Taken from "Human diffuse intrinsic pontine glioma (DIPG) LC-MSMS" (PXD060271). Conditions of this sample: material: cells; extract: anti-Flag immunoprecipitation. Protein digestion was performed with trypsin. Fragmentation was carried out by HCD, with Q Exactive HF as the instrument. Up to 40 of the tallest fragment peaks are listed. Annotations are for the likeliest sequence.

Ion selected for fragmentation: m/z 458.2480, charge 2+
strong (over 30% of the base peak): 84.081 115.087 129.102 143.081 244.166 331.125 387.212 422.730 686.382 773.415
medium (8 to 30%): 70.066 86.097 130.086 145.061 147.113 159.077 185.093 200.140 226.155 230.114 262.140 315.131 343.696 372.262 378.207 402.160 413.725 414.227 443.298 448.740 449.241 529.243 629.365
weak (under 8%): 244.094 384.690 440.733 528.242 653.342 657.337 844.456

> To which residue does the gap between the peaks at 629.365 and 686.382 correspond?
The two peaks differ by 57.017; this matches glycine (G), residue mass 57.021.

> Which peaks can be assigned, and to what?
70.066: immonium P, 84.081: immonium K-NH3, 115.087: a2+, 129.102: y1-H2O+, 130.086: y1-NH3+, 143.081: b2+, 145.061: int. SG, 147.113: y1+, 159.077: int. AS, 200.140: int. AK, 226.155: y2-H2O+, 230.114: b3+, 244.094: int. GE[Carbamidomethyl], 244.166: y2+, 315.131: int. GE[Carbamidomethyl]A, 331.125: int. SGE[Carbamidomethyl], 343.696: y6++, 372.262: y3+, 378.207: y7-H2O++, 387.212: y7++, 402.160: int. ASGE[Carbamidomethyl], 413.725: y8-H2O++, 422.730: y8++, 443.298: y4+, 449.241: parent-H2O++, 629.365: y5+, 686.382: y6+, 773.415: y7+, 844.456: y8+

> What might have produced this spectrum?
AASGE[Carbamidomethyl]AKPK [90%]

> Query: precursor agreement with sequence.
The computed m/z is 458.2483; the error is therefore -0.8 ppm.

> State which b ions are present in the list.
b2 and b3.

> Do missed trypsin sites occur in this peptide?
None present.

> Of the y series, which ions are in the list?
y1, y2, y3, y4, y5, y6, y7 and y8.